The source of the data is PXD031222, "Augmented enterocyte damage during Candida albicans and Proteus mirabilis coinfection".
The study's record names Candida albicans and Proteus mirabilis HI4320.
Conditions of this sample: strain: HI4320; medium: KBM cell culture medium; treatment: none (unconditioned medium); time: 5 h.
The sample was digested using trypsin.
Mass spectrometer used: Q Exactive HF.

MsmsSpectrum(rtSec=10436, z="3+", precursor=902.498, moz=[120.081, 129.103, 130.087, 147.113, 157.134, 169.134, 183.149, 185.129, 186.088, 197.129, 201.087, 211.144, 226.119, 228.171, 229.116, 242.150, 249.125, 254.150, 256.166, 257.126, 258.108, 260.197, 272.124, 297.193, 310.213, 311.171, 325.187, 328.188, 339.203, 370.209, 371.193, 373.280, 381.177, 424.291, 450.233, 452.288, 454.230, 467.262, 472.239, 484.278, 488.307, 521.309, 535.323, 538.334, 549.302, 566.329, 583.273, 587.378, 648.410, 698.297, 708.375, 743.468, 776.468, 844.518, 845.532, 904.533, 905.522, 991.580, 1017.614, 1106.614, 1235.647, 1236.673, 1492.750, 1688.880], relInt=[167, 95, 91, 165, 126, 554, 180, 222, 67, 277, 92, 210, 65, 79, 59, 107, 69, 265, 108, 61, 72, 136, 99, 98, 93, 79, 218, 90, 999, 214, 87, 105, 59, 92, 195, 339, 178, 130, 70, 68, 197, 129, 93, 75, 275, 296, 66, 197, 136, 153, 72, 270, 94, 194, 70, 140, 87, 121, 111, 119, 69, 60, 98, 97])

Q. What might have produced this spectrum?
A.
1) LAANPVPLQIPVGAEEDFTGVVDLIK: 99%

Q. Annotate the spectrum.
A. Imm-F = 120.081, y1-18 = 129.103, y1-17 = 130.087, y1 = 147.113, a2 = 157.134, internal-PV-28 = 169.134, internal-PL-28 = 183.149, b2 = 185.129, internal-AN = 186.088, internal-PV = 197.129, internal-AE = 201.087, internal-PL = 211.144, a3 = 228.171, internal-LQ = 242.150, internal-FT = 249.125, internal-PVG = 254.150, b3 = 256.166, internal-AAN = 257.126, internal-GAE = 258.108, y2 = 260.197, internal-VPL = 310.213, internal-NPV = 311.171, internal-PVGA = 325.187, internal-VDL = 328.188, internal-PLQ = 339.203, b4 = 370.209, internal-GVVD = 371.193, y3 = 373.280, b5-17 = 450.233, internal-PLQI = 452.288, internal-PVGAE = 454.230, b5 = 467.262, y4 = 488.307, internal-PVPLQ = 535.323, a6 = 538.334, b6-17 = 549.302, b6 = 566.329, internal-PVGAEE = 583.273, y5 = 587.378, internal-PVPLQI = 648.410, y7 = 743.468, b8 = 776.468, y8 = 844.518, b9 = 904.533, y9 = 991.580, b10 = 1017.614, y10 = 1106.614, y11 = 1235.647, y14 = 1492.750, y16 = 1688.880

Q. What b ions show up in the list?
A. b2, b3, b4, b5, b6, b8, b9 and b10.

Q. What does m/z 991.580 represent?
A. mz=991.580; ion=y9; description=the last 9 residues (FTGVVDLIK), charge 1+

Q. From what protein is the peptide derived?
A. Elongation factor G (fusA, B4EYV7, Proteus mirabilis), residues 162 to 187.

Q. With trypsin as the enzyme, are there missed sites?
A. Zero missed sites.